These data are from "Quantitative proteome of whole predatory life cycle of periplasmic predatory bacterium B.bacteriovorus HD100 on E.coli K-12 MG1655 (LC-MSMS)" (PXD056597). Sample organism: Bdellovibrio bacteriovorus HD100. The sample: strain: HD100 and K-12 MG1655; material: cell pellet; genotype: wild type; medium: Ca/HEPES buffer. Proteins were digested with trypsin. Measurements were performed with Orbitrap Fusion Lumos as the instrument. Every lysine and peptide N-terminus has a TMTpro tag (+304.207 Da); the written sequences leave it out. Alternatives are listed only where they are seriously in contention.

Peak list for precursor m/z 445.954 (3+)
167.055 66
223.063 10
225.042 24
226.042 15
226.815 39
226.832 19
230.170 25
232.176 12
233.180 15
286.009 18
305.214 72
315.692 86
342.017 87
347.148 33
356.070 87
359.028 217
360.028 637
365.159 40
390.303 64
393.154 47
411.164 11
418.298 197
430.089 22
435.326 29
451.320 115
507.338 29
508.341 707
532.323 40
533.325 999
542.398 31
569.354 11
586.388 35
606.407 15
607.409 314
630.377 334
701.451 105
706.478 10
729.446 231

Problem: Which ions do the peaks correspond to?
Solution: 451.320 y1, 508.341 y2, 607.409 y3, 706.478 y4, 418.298 b1, 533.325 b2, 630.377 b3, 729.446 b4, 390.303 a1, 701.451 a4, 305.214 tag ion

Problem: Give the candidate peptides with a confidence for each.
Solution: LDPVVGK
Conf.: 0.99